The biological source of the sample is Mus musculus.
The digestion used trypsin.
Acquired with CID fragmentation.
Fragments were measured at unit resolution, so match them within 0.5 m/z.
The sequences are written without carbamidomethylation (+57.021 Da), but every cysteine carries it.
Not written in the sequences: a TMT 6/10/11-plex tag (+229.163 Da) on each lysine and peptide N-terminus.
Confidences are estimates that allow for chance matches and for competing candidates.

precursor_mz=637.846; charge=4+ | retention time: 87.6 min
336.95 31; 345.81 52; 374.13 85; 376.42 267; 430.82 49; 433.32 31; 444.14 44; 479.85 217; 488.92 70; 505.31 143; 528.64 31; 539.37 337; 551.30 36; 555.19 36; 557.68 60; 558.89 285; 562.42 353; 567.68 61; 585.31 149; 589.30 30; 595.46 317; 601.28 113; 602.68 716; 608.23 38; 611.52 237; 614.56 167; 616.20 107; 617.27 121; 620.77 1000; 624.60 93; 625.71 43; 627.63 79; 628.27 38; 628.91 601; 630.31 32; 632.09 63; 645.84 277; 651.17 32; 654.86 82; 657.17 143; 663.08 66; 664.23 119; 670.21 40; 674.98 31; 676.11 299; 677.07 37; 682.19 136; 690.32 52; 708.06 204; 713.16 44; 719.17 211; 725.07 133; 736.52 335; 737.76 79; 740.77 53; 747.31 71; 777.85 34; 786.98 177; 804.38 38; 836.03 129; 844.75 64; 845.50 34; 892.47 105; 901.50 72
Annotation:
- 376.42: y1
- 505.31: y2
- 562.42: y3
- 690.32: y4
- 708.06: y12^2+
- 736.52: y13^2+
- 804.38: b6
- 539.37: b9^2+
- 611.52: b11^2+
- 654.86: b12^2+
- 602.68: b11-H2O^2+
- 645.84: b12-H2O^2+
- 836.03: b16-H2O^2+
Peptide matches: {"SAFTPATATGSSPSPVLGQGEK": "99%"}
Molecular formula: C106[13C]8H184N26[15N]2O37; Backbone bonds with an ion: 9 of 21; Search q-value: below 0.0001; Protein match: Intersectin-1 (Itsn1, Q9Z0R4); Residues: 884-905; Protein's organism: Mus musculus; Precursor neutral mass: 2547.355 Da; Residues whose order the peaks leave open: S1-A6, T7-T9, P13-G18